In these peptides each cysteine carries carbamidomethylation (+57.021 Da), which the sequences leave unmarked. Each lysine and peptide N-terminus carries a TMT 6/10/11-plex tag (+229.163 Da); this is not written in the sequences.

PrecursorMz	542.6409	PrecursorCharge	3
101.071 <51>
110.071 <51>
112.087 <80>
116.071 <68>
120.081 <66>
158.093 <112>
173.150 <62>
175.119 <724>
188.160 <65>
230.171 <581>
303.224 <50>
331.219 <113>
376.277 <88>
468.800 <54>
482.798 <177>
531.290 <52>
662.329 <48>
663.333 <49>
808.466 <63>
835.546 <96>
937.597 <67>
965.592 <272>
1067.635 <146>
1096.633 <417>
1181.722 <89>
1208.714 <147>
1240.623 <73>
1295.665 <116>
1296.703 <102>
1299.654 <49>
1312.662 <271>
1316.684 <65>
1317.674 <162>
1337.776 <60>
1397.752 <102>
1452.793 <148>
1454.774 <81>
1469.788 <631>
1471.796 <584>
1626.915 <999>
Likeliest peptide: TFKEMLQDR, probability 99%
Modified residues: only the fixed ones; Formula: C66[13C]8H122N16[15N]2O20S; Error: -0.2 ppm; Share of listed intensity explained: 32%; Backbone bonds with an ion: 6 of 8; Protein match: LIM domain only protein 7 (LMO7, Q8WWI1); Residues: 780-788; Measured neutral mass: 1624.901 Da; Stretches of unproven order: F2-K3, Q7-D8
Identified fragments:
101.071: Q immonium
112.087: R-NH3 immonium
120.081: F immonium
158.093: y1-NH3
175.119: y1
230.171: intact tag
303.224: a1
331.219: b1
482.798: b4 2+
531.290: y4
662.329: y5
835.546: b3
1208.714: b6

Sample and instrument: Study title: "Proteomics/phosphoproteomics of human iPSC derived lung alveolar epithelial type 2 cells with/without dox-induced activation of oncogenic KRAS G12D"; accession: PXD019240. The sample comes from Homo sapiens. Sample details: strain: iPSC line with NKX2-1 GFP and SFTPC tdTomato reporters; material: iPSC-derived alveolar epithelial type 2 cells; genotype: doxycycline-inducible KRAS G12D in AAVS1; extract: whole proteome; tmt mix: doxycycline vs vehicle. Peptides were produced with trypsin as the protease. What were the spectra measured on? Q Exactive HF-X. Fragment peaks have been charge-reduced to 1+ wherever their charge could be determined.